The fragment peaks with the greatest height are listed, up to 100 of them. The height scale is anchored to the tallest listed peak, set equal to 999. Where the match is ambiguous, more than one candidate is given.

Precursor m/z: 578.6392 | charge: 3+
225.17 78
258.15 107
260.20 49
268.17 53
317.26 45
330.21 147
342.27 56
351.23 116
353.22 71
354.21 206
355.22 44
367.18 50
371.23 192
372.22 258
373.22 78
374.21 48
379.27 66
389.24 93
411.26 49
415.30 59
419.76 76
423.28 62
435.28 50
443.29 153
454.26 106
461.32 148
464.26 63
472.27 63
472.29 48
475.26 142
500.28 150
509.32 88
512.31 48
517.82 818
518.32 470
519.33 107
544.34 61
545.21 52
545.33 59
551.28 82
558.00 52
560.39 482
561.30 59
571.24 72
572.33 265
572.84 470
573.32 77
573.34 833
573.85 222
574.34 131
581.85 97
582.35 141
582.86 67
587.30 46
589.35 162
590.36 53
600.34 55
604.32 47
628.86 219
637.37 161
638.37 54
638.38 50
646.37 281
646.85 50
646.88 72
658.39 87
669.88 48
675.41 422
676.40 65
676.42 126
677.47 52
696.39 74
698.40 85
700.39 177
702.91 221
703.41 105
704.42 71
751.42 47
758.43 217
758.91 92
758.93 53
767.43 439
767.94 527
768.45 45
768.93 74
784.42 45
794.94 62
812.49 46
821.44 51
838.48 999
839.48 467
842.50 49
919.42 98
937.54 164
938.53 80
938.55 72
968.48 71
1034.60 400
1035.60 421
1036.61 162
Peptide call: TVEIEQPVYDVK(+57.02)TR (75%); alternatively something else (25%)
Precursor neutral mass: 1732.896 Da
Fragment assignments: 461.32 is y3 | 560.39 is y4 | 675.41 is y5 | 838.48 is y6 | 937.54 is y7 | 1034.60 is y8 | 517.82 is y8^2 | 581.85 is y9^2 | 646.37 is y10^2 | 702.91 is y11^2 | 767.43 is y12^2 | 330.21 is b3 | 443.29 is b4 | 572.33 is b5 | 700.39 is b6 | 258.15 is y2-H2O | 658.39 is y5-NH3 | 821.44 is y6-NH3 | 758.43 is y12-H2O^2 | 637.37 is b11^2 or y10-H2O^2 | 572.84 is precursor-H2O^3 | 561.30 is y4+i | 676.40 is y5+i | 839.48 is y6+i | 938.53 is y7+i

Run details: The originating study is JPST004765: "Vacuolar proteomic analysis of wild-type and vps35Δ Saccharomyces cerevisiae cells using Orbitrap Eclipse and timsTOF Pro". The sample was obtained from Saccharomyces cerevisiae. Sample conditions: strain: BY4741; material: isolated vacuoles; genotype: vps35 deletion; time: stationary phase. The proteins underwent trypsin digestion. Fragment masses are of low resolution, good to about 0.5 m/z.